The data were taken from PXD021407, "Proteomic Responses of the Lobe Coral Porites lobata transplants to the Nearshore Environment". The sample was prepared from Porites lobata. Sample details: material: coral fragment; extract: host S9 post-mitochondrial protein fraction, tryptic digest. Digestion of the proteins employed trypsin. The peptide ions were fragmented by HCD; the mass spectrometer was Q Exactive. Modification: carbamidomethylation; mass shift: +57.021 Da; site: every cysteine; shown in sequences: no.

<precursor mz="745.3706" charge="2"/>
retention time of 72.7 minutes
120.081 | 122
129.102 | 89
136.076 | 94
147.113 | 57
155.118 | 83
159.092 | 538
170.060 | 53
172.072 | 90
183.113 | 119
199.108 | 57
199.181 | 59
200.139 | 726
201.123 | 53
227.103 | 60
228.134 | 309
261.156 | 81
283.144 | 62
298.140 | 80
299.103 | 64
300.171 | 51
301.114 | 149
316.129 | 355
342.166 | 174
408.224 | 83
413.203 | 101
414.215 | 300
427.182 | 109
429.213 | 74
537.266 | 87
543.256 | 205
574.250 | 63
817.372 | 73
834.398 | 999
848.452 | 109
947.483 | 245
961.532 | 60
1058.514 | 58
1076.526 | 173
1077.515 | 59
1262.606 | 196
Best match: NLWEIPAEEFNK
Certainty: 0.99
Other candidates: none found
Theoretical neutral mass: 1488.7249 Da; Error: +1.2 ppm; Matched intensity: 78%; Protein: NADPH-dependent pterin aldehyde reductase-like (PLOB_00004371, A0ABN8QC22); Residues: 99-110; Species: Porites lobata; Stretches of unproven order: N1-L2, P6-E8
Assignments:
147.113 y1 +K
261.156 y2 +N
408.224 y3 +F
537.266 y4 +E
834.398 y7 +PAE
947.483 y8 +I
1076.526 y9 +E
1262.606 y10 +W
228.134 b2 +NL
414.215 b3 +W
543.256 b4 +E
129.102 y1-18
817.372 y7-17
1058.514 y9-18
200.139 a2
298.140 int. PAE
300.171 int. LW
316.129 int. WE
427.182 int. PAEE
429.213 int. LWE
574.250 int. PAEEF
120.081 F immonium
159.092 W immonium